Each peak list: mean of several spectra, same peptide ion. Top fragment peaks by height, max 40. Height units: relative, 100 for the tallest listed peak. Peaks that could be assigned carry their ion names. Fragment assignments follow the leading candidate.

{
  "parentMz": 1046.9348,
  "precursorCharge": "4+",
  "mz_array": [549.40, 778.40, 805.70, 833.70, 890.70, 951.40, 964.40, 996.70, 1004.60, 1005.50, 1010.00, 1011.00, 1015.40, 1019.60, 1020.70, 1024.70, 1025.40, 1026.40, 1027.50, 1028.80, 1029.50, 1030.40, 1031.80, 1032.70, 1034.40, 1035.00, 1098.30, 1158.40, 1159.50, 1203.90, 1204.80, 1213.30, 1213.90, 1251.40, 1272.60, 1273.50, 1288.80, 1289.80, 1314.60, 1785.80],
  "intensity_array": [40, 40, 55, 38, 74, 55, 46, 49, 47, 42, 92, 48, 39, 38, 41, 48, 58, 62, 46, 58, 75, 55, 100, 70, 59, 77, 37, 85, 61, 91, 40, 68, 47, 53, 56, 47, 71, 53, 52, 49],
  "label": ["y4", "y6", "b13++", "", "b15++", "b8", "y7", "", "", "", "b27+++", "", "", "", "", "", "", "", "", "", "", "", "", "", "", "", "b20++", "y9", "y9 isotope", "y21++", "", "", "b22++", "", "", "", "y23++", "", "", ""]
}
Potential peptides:
* NWRPGQPDDWYGHGLGGGEDC[+57.0215]AHFTTDGHWNDDVC[+57.0215]R: 90%
Modified residues: carbamidomethylation on C21 and carbamidomethylation on C35 | Elemental formula: C179H242N56O59S2 | Intensity explained: 35% | Bond coverage: 9 of 35 | Protein's organism: Rattus norvegicus

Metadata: Source organism: Rattus norvegicus. Fragment ions were generated by CID. Fragment tolerance: 0.5 m/z.